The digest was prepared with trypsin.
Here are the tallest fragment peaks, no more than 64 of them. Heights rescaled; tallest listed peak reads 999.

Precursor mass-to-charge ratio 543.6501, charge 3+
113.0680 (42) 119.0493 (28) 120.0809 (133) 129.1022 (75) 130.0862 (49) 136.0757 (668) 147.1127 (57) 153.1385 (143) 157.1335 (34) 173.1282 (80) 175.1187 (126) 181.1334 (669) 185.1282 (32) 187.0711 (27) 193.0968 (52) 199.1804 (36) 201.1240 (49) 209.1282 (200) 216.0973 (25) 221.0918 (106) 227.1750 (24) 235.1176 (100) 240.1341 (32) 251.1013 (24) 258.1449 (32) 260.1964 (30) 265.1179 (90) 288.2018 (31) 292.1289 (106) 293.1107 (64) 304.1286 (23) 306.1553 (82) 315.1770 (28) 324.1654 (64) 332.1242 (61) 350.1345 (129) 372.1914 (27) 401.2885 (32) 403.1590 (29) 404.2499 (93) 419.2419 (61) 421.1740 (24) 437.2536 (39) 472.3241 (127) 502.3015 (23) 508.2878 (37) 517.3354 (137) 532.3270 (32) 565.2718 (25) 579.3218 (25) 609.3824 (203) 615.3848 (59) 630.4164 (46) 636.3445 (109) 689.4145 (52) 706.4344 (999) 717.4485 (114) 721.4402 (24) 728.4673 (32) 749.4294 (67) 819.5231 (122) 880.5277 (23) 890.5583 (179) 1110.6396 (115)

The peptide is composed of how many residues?
16 residues long.

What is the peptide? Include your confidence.
VSHLAAGLYSILGSIK, very strong

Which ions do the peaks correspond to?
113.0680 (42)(n/a) 119.0493 (28)(n/a) 120.0809 (133)(n/a) 129.1022 (75)(y(1)-H2O) 130.0862 (49)(y(1)-NH3) 136.0757 (668)(immonium Y) 147.1127 (57)(y(1)) 153.1385 (143)(n/a) 157.1335 (34)(n/a) 173.1282 (80)(n/a) 175.1187 (126)(n/a) 181.1334 (669)(n/a) 185.1282 (32)(n/a) 187.0711 (27)(n/a) 193.0968 (52)(n/a) 199.1804 (36)(n/a) 201.1240 (49)(n/a) 209.1282 (200)(n/a) 216.0973 (25)(n/a) 221.0918 (106)(n/a) 227.1750 (24)(n/a) 235.1176 (100)(n/a) 240.1341 (32)(LGS-H2O internal) 251.1013 (24)(n/a) 258.1449 (32)(LGS internal) 260.1964 (30)(y(2)) 265.1179 (90)(n/a) 288.2018 (31)(n/a) 292.1289 (106)(n/a) 293.1107 (64)(n/a) 304.1286 (23)(n/a) 306.1553 (82)(b(3)-H2O) 315.1770 (28)(n/a) 324.1654 (64)(b(3)) 332.1242 (61)(n/a) 350.1345 (129)(n/a) 372.1914 (27)(n/a) 401.2885 (32)(n/a) 403.1590 (29)(n/a) 404.2499 (93)(y(4)) 419.2419 (61)(b(4)-H2O) 421.1740 (24)(n/a) 437.2536 (39)(b(4)) 472.3241 (127)(n/a) 502.3015 (23)(n/a) 508.2878 (37)(b(5)) 517.3354 (137)(y(5)) 532.3270 (32)(n/a) 565.2718 (25)(n/a) 579.3218 (25)(b(6)) 609.3824 (203)(n/a) 615.3848 (59)(n/a) 630.4164 (46)(y(6)) 636.3445 (109)(b(7)) 689.4145 (52)(n/a) 706.4344 (999)(n/a) 717.4485 (114)(y(7)) 721.4402 (24)(n/a) 728.4673 (32)(n/a) 749.4294 (67)(b(8)) 819.5231 (122)(n/a) 880.5277 (23)(n/a) 890.5583 (179)(n/a) 1110.6396 (115)(n/a)

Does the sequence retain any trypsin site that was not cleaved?
None present.

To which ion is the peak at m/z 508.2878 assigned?
Assignment for m/z 508.2878: b(5), i.e. the first 5 residues (VSHLA), charge 1+.

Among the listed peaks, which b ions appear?
b3, b4, b5, b6, b7 and b8.

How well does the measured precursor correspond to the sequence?
m/z (calc) = 543.6505; error = -0.8 ppm.